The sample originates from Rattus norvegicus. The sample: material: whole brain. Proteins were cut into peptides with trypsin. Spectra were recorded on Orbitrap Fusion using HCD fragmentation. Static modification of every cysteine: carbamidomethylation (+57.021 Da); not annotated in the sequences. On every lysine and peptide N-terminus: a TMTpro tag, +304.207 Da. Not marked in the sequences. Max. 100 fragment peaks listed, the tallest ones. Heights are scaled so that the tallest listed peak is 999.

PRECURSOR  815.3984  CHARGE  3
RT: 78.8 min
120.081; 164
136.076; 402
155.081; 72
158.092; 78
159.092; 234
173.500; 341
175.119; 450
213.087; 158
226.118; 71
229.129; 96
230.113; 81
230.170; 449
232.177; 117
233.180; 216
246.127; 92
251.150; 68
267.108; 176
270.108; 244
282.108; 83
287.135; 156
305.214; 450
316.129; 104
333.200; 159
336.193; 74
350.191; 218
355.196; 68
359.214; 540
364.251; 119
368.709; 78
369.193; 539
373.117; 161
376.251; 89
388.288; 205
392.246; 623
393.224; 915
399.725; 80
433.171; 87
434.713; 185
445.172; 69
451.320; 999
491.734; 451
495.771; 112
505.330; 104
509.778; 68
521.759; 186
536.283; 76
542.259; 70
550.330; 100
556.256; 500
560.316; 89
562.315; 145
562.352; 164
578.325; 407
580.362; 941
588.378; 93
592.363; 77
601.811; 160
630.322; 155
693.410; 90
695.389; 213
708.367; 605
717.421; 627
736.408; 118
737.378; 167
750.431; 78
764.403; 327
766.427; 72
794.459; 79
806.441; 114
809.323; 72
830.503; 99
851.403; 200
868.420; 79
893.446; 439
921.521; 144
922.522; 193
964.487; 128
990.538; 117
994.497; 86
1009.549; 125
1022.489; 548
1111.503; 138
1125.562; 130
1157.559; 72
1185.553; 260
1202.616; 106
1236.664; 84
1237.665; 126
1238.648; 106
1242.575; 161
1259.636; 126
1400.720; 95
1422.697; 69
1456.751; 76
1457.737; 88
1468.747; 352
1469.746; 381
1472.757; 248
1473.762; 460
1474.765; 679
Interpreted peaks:
451.320,y1
580.362,y2
717.421,y3
392.246,b1
1022.489,b5
359.214,y3²⁺
305.214,cleaved tag
893.446,b4
578.325,b2
136.076,immonium Y
764.403,b3
1185.553,b6
270.108,internal GPD
159.092,immonium W
562.352,y2-H2O
1242.575,b7
373.117,internal PDC
601.811,y7²⁺
630.322,y8²⁺
1259.636,y8
364.251,a1
736.408,a3
990.538,y5
495.771,y5²⁺
1202.616,y7
550.330,a2
830.503,y4
560.316,b2-H2O
433.171,internal YGPD
994.497,a5
1157.559,a6
1422.697,y9
445.172,internal WEE
Possible peptides:
- SWWEEYGPDCLHEK, very strong
Monoisotopic mass: 2443.1764 Da; Cleavages seen: 12 of 13; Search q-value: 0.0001; Protein match: Sodium/potassium-transporting ATPase subunit beta-1-interacting protein (Nkain4, A0ABK0LQK9); Taxon: Rattus norvegicus